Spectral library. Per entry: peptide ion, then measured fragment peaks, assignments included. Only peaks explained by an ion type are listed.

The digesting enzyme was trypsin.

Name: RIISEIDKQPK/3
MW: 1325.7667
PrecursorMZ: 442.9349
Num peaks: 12
242.20 61 a2
253.17 25 b2-NH3
270.19 75 b2
355.20 52 y3-NH3
355.28 79 a3
383.27 60 b3
452.30 100 b4-H2O
470.31 77 b4
582.33 27 b5-NH3
599.34 96 b5
615.34 52 y5
827.46 35 b7
Probability: 99%

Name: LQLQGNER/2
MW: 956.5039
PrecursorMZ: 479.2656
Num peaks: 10
175.12 46 y1
242.15 41 b2
304.17 15 y2
458.20 24 y4-NH3
475.22 54 y4
586.26 31 y5-NH3
603.29 22 y5
699.35 19 y6-NH3
716.36 100 y6
844.42 22 y7
Probability: 99%

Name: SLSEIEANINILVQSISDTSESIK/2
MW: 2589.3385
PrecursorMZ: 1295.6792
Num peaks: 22
201.12 20 b2
399.19 40 b4-H2O
417.20 32 b4
664.35 44 y6
779.38 21 y7
827.38 25 b8-NH3
844.40 19 b8
866.41 80 y8
957.49 41 b9
979.50 23 y9
1066.52 83 y10
1167.60 21 b11-NH3
1177.56 43 y11-NH3
1184.62 30 b11
1194.59 75 y11
1293.65 86 y12
1519.82 35 y14
1633.86 100 y15
1746.94 26 y16
1861.00 36 y17
1932.02 29 y18
2061.08 21 y19
Probability: 99%